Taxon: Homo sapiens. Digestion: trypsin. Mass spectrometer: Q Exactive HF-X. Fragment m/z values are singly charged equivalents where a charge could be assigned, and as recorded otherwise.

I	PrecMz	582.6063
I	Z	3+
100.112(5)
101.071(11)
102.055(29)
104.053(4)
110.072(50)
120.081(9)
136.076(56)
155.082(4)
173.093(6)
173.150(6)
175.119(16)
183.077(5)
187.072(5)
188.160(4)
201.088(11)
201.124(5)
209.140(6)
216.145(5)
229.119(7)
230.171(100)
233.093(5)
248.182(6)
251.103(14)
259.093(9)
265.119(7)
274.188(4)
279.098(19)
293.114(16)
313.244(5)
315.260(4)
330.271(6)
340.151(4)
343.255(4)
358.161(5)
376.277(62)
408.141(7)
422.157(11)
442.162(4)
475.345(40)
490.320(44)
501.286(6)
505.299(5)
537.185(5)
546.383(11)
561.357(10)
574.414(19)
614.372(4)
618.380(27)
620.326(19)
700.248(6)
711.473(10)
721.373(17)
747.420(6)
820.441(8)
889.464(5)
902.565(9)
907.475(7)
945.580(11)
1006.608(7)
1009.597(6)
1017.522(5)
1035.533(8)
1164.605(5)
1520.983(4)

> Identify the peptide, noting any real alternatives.
YDYEEVEAEGANK[+229.1629] (prob. 0.99)

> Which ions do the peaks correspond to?
immonium E 102.055
immonium Y 136.076
tag ion 230.171
a2 251.103
b2 279.098
internal EEV-H2O 340.151
internal EEV 358.161
y1 376.277
internal DYE 408.141
internal YEE 422.157
b3 442.162
y2 490.320
internal DYEE 537.185
y3 561.357
y4 618.380
b5 700.248
y5 747.420

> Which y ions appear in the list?
y1, y2, y3, y4 and y5.

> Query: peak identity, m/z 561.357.
Peak m/z 561.357 -> y3: the last 3 residues (ANK), charge 1+.

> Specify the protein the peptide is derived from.
Phosphoglucomutase-1 (PGM1, P36871), residues 428 to 440.

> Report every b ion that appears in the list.
b2, b3 and b5.